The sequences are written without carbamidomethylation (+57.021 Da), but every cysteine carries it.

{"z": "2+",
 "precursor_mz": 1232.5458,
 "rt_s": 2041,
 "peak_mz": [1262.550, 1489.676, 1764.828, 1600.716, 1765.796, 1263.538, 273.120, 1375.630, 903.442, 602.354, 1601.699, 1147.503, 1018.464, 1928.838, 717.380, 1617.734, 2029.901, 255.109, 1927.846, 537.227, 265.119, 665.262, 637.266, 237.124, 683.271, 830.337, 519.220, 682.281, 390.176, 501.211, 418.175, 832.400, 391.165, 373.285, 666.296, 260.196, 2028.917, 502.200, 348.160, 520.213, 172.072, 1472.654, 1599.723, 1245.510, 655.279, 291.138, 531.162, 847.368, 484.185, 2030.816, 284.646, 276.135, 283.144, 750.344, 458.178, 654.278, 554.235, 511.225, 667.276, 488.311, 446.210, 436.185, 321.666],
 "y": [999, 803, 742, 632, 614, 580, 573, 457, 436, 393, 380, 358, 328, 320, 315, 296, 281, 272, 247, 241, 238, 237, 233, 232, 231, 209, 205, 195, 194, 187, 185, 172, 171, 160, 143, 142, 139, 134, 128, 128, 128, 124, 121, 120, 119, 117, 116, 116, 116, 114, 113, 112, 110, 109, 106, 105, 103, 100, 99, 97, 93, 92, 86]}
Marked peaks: 260.196 (y2) | 373.285 (y3) | 488.311 (y4) | 602.354 (y5) | 717.380 (y6) | 832.400 (y7) | 903.442 (y8) | 1018.464 (y9) | 1147.503 (y10) | 1262.550 (y11) | 1375.630 (y12) | 1489.676 (y13) | 1617.734 (y14) | 1927.846 (y16) | 2028.917 (y17) | 172.072 (b2) | 273.120 (b3) | 436.185 (b4) | 537.227 (b5) | 847.368 (b7) | 1245.510 (y11-NH3) | 1472.654 (y13-NH3) | 1599.723 (y14-H2O) | 1600.716 (y14-NH3) | 255.109 (b3-H2O) | 418.175 (b4-H2O) | 519.220 (b5-H2O) | 520.213 (b5-NH3) | 682.281 (b6-H2O) | 683.271 (b6-NH3) | 830.337 (b7-NH3) | 237.124 (TY-CO internal) | 265.119 (TY internal) | 276.135 (FQ internal) | 390.176 (FQN internal) | 1928.838 (y16 M+1)
Best match: GNTYTYFQNIDEDADDNDLLK
Match confidence: 0.99
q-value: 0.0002; Measured neutral mass: 2463.077 Da; Order taken from the database: G1-N2, Y6-F7, L20-K21

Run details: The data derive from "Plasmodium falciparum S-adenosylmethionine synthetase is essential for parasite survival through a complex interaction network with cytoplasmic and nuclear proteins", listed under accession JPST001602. The sample: organism: Plasmodium falciparum; strain: NF54; extract: streptavidin pull-down of biotinylated proteins; method: nanoLC-MS/MS Orbitrap Exploris 480 DDA positive mode. The digestion used trypsin. For these spectra the fragmentation method was HCD.